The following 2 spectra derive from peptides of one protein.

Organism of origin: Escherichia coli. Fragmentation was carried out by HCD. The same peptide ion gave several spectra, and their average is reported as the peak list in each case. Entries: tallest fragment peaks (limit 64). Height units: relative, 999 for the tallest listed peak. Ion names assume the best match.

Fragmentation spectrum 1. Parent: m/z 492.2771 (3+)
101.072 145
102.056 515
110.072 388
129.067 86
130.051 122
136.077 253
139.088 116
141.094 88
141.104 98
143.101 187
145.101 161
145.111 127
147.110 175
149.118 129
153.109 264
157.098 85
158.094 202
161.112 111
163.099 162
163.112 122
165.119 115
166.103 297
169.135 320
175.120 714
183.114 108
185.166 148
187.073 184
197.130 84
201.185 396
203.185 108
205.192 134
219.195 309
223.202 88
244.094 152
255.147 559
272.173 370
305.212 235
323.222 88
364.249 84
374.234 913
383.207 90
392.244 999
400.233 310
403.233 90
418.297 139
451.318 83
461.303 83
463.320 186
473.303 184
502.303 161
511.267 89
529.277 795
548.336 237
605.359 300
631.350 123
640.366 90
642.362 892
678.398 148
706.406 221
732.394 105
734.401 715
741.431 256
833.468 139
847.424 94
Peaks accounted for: 175.120 (y1), 272.173 (y2), 400.233 (y3), 529.277 (y4), 642.362 (y5), 741.431 (y6), 392.244 (b1), 548.336 (b3), 605.359 (b4), 734.401 (b5), 833.468 (b6), 158.094 (y1-NH3), 255.147 (y2-NH3), 383.207 (y3-NH3), 511.267 (y4-H2O), 473.303 (b2-H2O), 364.249 (a1), 463.320 (a2), 706.406 (a5), 157.098 (VG internal), 187.073 (GE internal), 244.094 (GGE internal), 101.072 (imm(Q)), 102.056 (imm(E)), 305.212 (tag ion)
Sequence: [iTRAQ8plex]-SVGGEVIEQPR
Match confidence: very strong

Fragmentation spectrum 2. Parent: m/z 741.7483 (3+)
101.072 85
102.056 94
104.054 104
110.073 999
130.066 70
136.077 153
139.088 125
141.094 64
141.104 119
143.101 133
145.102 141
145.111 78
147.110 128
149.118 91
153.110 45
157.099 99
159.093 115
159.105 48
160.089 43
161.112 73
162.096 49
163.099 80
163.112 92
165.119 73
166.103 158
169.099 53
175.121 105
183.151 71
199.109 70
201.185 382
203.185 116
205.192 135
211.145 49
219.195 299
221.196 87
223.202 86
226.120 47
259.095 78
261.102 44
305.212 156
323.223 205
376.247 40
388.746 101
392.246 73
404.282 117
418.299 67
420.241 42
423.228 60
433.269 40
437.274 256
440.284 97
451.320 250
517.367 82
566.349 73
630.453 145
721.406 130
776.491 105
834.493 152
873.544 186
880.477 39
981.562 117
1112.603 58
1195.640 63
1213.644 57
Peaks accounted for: 451.320 (y1), 566.349 (y2), 776.491 (y4), 388.746 (y4++), 873.544 (y5), 437.274 (y5++), 392.246 (b1), 721.406 (b4), 834.493 (b5), 981.562 (b6), 1112.603 (b7), 1213.644 (b8), 1195.640 (b8-H2O), 423.228 (PPLD internal), 102.056 (imm(E)), 104.054 (imm(M)), 110.073 (imm(H)), 305.212 (tag ion)
Sequence: [iTRAQ8plex]-SLSELFMTHPPLDK[iTRAQ8plex]
Match confidence: very strong

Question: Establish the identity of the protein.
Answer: Protease HtpX (htpX, P23894).

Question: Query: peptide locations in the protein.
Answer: SVGGEVIEQPR (61-71), SLSELFMTHPPLDK (268-281).

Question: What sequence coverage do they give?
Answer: A total of 25 of 293 residues (9%).